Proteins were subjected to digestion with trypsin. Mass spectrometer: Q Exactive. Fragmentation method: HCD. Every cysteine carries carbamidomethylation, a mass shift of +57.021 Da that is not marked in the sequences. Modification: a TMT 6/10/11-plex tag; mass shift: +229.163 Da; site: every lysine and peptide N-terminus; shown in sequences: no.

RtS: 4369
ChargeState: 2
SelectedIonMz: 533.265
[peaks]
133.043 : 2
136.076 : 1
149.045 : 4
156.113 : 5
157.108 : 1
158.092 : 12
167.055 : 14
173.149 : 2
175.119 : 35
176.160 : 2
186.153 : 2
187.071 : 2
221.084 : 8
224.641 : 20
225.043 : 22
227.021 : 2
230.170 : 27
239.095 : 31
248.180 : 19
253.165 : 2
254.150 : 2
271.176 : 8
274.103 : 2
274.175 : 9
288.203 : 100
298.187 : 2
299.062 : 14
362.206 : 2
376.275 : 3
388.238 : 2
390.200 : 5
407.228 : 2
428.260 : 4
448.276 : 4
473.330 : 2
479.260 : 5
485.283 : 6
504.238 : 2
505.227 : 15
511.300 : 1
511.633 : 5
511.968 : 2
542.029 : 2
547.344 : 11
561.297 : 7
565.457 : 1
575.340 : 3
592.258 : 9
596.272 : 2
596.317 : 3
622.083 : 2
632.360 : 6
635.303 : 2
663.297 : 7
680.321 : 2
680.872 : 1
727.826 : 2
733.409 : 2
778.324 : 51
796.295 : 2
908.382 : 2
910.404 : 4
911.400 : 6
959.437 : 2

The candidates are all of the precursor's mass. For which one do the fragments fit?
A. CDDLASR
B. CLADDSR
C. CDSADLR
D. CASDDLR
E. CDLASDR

The peptide is CDSADLR (C).

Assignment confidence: 99%
Matched peaks: 175.119 y_1+ +R | 288.203 y_2+ +L | 561.297 y_5+ +SAD | 390.200 b_1+ +C | 505.227 b_2+ +D | 592.258 b_3+ +S | 663.297 b_4+ +A | 778.324 b_5+ +D | 157.108 y_1-H2O+ | 158.092 y_1-NH3+ | 271.176 y_2-NH3+ | 362.206 a_1+ | 635.303 a_4+ | 187.071 int AD | 274.103 int DSA | 133.043 Imm-C(cam) | 230.170 intact tag